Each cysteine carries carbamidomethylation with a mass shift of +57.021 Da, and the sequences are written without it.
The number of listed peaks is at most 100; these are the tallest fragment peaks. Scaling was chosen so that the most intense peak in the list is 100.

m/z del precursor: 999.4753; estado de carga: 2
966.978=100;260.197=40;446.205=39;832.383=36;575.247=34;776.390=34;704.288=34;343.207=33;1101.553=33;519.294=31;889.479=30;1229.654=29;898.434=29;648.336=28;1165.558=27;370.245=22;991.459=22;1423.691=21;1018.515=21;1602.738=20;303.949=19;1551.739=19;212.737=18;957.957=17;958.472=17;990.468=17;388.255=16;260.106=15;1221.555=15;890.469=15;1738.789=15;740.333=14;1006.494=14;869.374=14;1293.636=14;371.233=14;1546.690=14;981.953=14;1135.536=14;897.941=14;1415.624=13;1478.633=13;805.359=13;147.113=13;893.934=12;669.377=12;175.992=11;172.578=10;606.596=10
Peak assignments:
147.113: y1
260.106: int MQ
260.197: y2
370.245: y3-H2O
371.233: y3-NH3
388.255: y3
446.205: b4
519.294: y4
575.247: b5
648.336: y5
704.288: b6
776.390: y6
805.359: b13(2+)
832.383: b7
869.374: b14(2+)
889.479: y7
897.941: y14(2+)
990.468: precursor-NH3(2+)
1018.515: y8
1101.553: y9-CH4SO
1165.558: y9
1221.555: b10
1229.654: y10-CH4SO
1293.636: y10
1478.633: b12
1551.739: y12
First choice: AMKDEEKM[+15.9949]ELQEMQLK at M+1 (prob. 0.90)
Mods: oxidation on M8
Formula: C82H141N21O30S3
Calculated monoisotopic mass: 1995.9315 Da
Backbone bonds with an ion: 13 of 15
Measured neutral mass: 1996.936 Da (M+1 peak)

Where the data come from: The sample is from Mus musculus. The enzyme used for digestion was trypsin. Spectra from Q Exactive HF, fragmentation method HCD.